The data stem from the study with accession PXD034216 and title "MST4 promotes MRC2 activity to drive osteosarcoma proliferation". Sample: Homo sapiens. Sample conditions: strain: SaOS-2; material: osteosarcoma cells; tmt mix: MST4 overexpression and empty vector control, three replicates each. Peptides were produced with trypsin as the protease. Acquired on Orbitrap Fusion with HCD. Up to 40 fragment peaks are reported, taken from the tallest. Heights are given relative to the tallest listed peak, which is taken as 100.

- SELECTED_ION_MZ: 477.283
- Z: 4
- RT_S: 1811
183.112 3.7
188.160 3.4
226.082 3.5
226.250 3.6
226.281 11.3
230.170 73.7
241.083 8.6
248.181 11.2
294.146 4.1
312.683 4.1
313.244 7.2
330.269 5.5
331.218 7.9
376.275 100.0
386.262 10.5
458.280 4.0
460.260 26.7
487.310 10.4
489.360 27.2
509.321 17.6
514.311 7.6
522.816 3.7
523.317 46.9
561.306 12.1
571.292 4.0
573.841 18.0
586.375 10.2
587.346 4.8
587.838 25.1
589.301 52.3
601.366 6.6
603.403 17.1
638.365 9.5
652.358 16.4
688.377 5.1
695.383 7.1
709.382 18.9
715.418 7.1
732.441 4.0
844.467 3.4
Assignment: (+229.16)-TEEVK(+229.16)EENLK(+229.16)
Match confidence: 99%
PTMs: a TMT 6/10/11-plex tag on the N-terminus, a TMT 6/10/11-plex tag on K5 and a TMT 6/10/11-plex tag on K10
Elemental formula: C75[13C]12H147N16[15N]3O27
Backbone bonds with an ion: 9 of 9
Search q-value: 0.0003
Neutral mass: 1905.103 Da
Fragment ions: [(230.170, "whole tag"), (331.218, "b1"), (376.275, "y1"), (460.260, "b2"), (487.310, "int(K(+229.16)E)"), (489.360, "y2"), (514.311, "b5-H2O 2+"), (523.317, "b5 2+"), (561.306, "a3"), (571.292, "b3-H2O"), (586.375, "y3-NH3"), (587.838, "b6 2+"), (589.301, "b3"), (601.366, "y6-NH3 2+"), (603.403, "y3"), (652.358, "b7 2+"), (688.377, "b4"), (709.382, "b8 2+"), (715.418, "y4-NH3"), (732.441, "y4"), (844.467, "y5-NH3")]